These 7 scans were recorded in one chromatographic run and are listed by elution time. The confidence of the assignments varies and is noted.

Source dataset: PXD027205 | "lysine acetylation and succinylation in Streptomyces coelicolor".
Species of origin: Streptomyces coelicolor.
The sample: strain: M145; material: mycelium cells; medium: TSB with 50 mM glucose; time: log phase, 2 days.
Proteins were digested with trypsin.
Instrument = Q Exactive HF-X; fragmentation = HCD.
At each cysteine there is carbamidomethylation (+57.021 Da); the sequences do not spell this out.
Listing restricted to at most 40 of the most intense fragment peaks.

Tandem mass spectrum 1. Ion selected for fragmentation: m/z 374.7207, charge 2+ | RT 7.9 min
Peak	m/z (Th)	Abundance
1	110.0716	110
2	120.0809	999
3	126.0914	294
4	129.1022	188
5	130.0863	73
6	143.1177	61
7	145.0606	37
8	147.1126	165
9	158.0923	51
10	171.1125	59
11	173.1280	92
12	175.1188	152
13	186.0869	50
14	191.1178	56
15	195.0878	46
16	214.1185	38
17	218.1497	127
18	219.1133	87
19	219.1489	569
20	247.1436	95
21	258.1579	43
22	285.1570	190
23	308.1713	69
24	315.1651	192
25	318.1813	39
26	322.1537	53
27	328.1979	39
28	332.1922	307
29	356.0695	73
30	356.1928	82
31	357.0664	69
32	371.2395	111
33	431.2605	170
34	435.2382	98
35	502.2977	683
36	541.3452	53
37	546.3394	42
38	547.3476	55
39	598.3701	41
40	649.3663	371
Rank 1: VFAVNAK
Probability correct: 0.98
Competing matches: none
Elemental formula: C35H57N9O9
Precursor mass error: -1.4 ppm
Explained intensity: 76%
Protein's organism: Streptomyces coelicolor
Measured neutral mass: 747.427 Da
Ions assigned: 120.08 (imm F) | 129.10 (y1-H2O) | 130.09 (y1-NH3) | 143.12 (internal AV-CO) | 147.11 (y1) | 158.09 (internal NA-CO) | 171.11 (internal AV) | 186.09 (internal NA) | 191.12 (internal FA-CO) | 214.12 (internal VN) | 218.15 (y2) | 219.11 (internal FA) | 219.15 (a2) | 247.14 (b2) | 285.16 (internal AVN) | 315.17 (y3-NH3) | 318.18 (b3) | 332.19 (y3) | 356.19 (internal AVNA) | 431.26 (y4) | 502.30 (y5) | 649.37 (y6)

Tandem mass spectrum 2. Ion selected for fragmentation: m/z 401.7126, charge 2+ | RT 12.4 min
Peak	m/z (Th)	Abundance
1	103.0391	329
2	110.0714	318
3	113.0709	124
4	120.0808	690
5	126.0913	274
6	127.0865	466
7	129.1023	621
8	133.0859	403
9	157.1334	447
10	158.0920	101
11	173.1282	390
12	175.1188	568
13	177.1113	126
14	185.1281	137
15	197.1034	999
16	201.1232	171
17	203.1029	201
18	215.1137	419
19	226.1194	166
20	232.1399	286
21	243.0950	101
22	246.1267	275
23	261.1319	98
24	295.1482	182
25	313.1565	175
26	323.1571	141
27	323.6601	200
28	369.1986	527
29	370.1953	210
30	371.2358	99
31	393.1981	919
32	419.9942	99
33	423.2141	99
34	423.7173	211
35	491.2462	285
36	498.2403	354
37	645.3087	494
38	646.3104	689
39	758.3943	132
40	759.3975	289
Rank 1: no reliable match
Measured neutral mass: 801.411 Da

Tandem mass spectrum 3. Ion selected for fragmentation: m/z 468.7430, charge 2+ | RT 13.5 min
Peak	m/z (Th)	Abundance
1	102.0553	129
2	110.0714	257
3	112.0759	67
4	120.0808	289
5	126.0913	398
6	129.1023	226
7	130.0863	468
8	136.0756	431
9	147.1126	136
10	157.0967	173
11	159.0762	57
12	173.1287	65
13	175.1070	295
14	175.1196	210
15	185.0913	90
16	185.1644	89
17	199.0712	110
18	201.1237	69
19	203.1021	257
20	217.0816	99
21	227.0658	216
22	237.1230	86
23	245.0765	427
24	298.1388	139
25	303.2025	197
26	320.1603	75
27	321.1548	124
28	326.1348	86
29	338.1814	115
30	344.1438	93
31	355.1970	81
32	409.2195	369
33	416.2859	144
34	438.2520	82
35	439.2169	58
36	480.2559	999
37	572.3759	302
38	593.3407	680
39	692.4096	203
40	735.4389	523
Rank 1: EDVLAAYR
Probability correct: 0.98
Competing matches: none
Elemental formula: C41H65N11O14
Precursor mass error: +0.2 ppm
Explained intensity: 48%
Protein's organism: Streptomyces coelicolor
Measured neutral mass: 935.471 Da
Ions assigned: 102.06 (a1) | 136.08 (imm Y) | 175.12 (y1) | 217.08 (a2) | 227.07 (b2-H2O) | 245.08 (b2) | 321.15 (y2-NH3) | 326.13 (b3-H2O) | 338.18 (y2) | 344.14 (b3) | 409.22 (y3) | 439.22 (b4-H2O) | 480.26 (y4) | 593.34 (y5) | 692.41 (y6)

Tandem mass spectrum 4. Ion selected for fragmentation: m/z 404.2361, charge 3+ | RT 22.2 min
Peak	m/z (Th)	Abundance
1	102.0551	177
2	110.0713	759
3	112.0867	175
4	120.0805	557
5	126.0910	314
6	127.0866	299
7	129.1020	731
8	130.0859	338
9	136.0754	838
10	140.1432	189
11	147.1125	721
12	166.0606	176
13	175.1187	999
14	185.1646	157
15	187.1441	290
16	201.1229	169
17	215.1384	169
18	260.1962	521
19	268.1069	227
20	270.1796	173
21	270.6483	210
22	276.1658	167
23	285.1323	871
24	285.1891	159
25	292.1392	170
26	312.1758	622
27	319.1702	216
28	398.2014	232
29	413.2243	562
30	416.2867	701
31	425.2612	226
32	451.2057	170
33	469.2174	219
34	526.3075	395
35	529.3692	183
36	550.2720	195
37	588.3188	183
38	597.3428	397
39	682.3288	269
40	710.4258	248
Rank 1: FHPSVNLGVIK
Probability correct: 0.95
Competing matches: none
Elemental formula: C57H91N15O14
Precursor mass error: -0.4 ppm
Explained intensity: 46%
Protein's organism: Streptomyces coelicolor
Measured neutral mass: 1209.686 Da
Ions assigned: 110.07 (imm H) | 120.08 (imm F) | 129.10 (y1-H2O) | 130.09 (y1-NH3) | 147.11 (y1) | 260.20 (y2) | 270.18 (internal LGV) | 285.13 (b2) | 398.20 (internal PSVN) | 416.29 (y4) | 451.21 (b4-H2O) | 469.22 (b4) | 529.37 (y5) | 550.27 (b5-H2O) | 682.33 (b6)

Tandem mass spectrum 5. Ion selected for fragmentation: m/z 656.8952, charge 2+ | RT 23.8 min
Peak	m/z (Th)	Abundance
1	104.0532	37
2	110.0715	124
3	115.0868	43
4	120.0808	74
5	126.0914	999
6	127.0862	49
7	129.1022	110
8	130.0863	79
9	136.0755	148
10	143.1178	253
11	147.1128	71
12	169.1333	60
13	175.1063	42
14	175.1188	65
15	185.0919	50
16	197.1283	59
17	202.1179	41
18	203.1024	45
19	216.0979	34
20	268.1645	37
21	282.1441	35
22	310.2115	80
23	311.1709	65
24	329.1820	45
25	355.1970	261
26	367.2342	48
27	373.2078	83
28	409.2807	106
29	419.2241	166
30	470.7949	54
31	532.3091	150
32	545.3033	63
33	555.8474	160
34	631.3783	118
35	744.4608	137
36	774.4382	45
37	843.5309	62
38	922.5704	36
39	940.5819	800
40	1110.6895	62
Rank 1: TTK[Acetyl]PVLVIGGTGK
Probability correct: 0.99
Competing matches: none
Elemental formula: C59H105N15O18
Precursor mass error: -0.3 ppm
Explained intensity: 84%
Protein's organism: Streptomyces coelicolor
Measured neutral mass: 1311.776 Da
Ions assigned: 126.09 (imm K(ac)-NH3) | 129.10 (y1-H2O) | 130.09 (y1-NH3) | 143.12 (imm K(ac)) | 147.11 (y1) | 169.13 (internal PV-CO) | 175.11 (a2) | 185.09 (b2-H2O) | 197.13 (internal PV) | 203.10 (b2) | 216.10 (internal GGT) | 268.16 (internal K[Acetyl]P) | 310.21 (internal PVL) | 329.18 (internal IGGT) | 355.20 (b3-H2O) | 367.23 (internal K[Acetyl]PV) | 373.21 (b3) | 409.28 (internal PVLV) | 419.22 (y5) | 470.79 (y10²⁺) | 532.31 (y6) | 555.85 (y11²⁺) | 631.38 (y7) | 744.46 (y8) | 843.53 (y9) | 922.57 (y10-H2O) | 940.58 (y10) | 1110.69 (y11)

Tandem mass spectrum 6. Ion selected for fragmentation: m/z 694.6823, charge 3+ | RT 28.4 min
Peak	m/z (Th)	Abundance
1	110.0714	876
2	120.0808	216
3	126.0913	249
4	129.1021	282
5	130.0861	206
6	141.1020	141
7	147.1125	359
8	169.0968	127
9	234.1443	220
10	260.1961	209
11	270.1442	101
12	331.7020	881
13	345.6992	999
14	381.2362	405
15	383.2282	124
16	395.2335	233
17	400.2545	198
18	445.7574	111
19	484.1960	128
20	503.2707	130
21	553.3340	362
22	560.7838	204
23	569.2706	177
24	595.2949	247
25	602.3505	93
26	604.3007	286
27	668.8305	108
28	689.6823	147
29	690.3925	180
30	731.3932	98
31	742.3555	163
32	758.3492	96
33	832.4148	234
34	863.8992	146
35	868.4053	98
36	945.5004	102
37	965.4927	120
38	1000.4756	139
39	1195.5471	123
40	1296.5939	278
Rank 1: no peptide assigned
Measured neutral mass: 2081.025 Da

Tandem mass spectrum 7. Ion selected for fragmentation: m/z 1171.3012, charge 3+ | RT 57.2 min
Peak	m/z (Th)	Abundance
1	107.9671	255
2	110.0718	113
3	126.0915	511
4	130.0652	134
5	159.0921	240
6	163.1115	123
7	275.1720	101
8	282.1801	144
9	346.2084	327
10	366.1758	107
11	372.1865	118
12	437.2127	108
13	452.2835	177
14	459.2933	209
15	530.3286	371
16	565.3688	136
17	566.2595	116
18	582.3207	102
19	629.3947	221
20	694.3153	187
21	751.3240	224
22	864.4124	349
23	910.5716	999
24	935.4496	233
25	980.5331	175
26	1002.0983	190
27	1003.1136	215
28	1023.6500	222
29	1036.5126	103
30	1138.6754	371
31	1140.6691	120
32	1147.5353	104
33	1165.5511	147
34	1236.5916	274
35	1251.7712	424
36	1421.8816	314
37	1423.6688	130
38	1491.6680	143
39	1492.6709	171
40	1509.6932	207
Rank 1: EVHAEQGIATEAWSPLGSGK[Acetyl]GILDIPAIVAIAQK
Probability correct: 0.99
Competing matches: none
Elemental formula: C158H255N41O49
Precursor mass error: +2.7 ppm
Explained intensity: 87%
Protein's organism: Streptomyces coelicolor
Measured neutral mass: 3510.882 Da
Ions assigned: 110.07 (imm H) | 126.09 (imm K(ac)-NH3) | 159.09 (imm W) | 275.17 (y2) | 282.18 (internal IPA) | 346.21 (y3) | 366.18 (b3) | 372.19 (internal GSGK[Acetyl]) | 437.21 (b4) | 452.28 (internal PAIVA) | 459.29 (y4) | 530.33 (y5) | 565.37 (internal PAIVAI) | 566.26 (b5) | 582.32 (internal PLGSGK[Acetyl]) | 629.39 (y6) | 694.32 (b6) | 751.32 (b7) | 864.41 (b8) | 910.57 (y9) | 935.45 (b9) | 1002.10 (y20²⁺) | 1023.65 (y10) | 1036.51 (b10) | 1138.68 (y11) | 1147.54 (b11-H2O) | 1165.55 (b11) | 1236.59 (b12) | 1251.77 (y12) | 1421.88 (y14) | 1491.67 (b14-H2O) | 1492.67 (b14-NH3) | 1509.69 (b14)